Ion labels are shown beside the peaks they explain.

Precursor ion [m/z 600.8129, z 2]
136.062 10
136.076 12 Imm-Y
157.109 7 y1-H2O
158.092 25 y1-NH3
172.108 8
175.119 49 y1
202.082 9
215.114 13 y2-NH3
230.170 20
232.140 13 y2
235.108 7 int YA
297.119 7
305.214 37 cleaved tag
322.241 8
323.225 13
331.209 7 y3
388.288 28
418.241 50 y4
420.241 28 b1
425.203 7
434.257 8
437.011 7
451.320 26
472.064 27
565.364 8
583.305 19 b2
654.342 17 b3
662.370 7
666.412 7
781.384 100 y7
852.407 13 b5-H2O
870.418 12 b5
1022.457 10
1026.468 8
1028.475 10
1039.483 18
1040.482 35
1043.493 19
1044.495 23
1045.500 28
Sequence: [+304.2071]-DYAESVGR, probability 99%
Mods: a TMTpro tag on the N-terminus; Calculated monoisotopic mass: 1199.6107 Da; Precursor mass error: +0.5 ppm; Share of listed intensity explained: 54%; Backbone bonds with an ion: 7 of 7; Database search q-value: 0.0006; Stretches of unproven order: none

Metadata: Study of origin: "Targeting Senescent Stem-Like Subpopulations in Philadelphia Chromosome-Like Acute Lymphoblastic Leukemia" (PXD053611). Material from Mus musculus was analysed. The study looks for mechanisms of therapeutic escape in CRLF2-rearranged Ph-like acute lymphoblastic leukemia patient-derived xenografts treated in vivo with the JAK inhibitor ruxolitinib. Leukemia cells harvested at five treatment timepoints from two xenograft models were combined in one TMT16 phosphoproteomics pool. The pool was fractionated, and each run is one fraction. Experimental condition: run type: fraction series; material: leukemia cells from xenograft; health: CRLF2-rearranged Ph-like B-cell acute lymphoblastic leukemia; treatment: ruxolitinib in vivo; extract: TiO2 phosphopeptide enrichment; mixed channels: ruxolitinib 0, 3, 7, 28, 56 days in two xenograft models; fraction: 6. Peptides were generated by digestion with trypsin. Recorded with HCD fragmentation (instrument: Q Exactive HF).